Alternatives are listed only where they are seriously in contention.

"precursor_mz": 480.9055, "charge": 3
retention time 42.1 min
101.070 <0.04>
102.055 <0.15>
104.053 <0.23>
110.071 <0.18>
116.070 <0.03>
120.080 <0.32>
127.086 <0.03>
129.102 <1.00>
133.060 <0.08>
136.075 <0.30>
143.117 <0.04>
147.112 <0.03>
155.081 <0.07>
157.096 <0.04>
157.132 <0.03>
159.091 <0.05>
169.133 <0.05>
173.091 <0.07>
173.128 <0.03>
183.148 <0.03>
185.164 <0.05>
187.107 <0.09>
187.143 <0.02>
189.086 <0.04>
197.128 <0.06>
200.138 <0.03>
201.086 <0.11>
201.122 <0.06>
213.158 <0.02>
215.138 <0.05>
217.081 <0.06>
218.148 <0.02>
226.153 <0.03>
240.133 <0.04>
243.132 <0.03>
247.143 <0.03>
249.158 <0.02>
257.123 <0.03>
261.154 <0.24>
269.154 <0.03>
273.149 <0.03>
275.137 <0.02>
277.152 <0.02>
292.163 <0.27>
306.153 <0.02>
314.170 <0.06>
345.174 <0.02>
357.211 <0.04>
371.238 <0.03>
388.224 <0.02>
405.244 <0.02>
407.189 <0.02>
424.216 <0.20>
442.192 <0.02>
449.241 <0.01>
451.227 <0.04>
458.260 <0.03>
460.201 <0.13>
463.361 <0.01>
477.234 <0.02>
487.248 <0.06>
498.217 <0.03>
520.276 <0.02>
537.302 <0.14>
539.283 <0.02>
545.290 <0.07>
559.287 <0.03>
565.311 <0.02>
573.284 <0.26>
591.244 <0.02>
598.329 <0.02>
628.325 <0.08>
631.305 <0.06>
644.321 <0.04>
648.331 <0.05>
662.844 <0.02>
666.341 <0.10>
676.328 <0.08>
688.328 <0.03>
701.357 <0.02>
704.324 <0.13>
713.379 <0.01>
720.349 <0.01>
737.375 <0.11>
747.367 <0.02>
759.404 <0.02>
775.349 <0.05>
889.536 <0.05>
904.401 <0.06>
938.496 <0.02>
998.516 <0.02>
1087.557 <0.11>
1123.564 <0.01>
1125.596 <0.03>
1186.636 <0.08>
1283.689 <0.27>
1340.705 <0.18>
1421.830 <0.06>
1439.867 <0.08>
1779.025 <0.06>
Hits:
1. SEKDIMAEIYKN 0.99
Elemental formula: C62H101N15O22S | Cleavages seen: 10 of 11 | Source protein: Cathepsin B (CTSB, P07858) | Organism: Homo sapiens | Observed mass: 1439.695 Da
Peak annotations: 133.060 [y1], 261.154 [y2], 424.216 [y3], 537.302 [y4], 269.154 [y4^2+], 666.341 [y5], 737.375 [y6], 217.081 [b2], 345.174 [b3], 173.091 [b3^2+], 460.201 [b4], 573.284 [b5], 704.324 [b6], 904.401 [b8], 407.189 [y3-17], 520.276 [y4-17], 648.331 [y5-18], 720.349 [y6-17], 442.192 [b4-18], 189.086 [a2], 545.290 [a5], 676.328 [a6], 314.170 [AEI internal], 357.211 [KDI internal], 405.244 [IYK internal], 477.234 [AEIY internal], 102.055 [E immonium], 104.053 [M immonium], 136.075 [Y immonium]

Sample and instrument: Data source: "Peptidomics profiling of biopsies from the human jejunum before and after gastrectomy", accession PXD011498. Source organism: Homo sapiens. Recorded for this sample: material: jejunum biopsy tissue; extract: peptides, guanidine HCl homogenate, acetonitrile precipitation, HLB solid phase extraction, reduced and alkylated. Sample preparation did not include digestion with a protease. MS used: Q Exactive.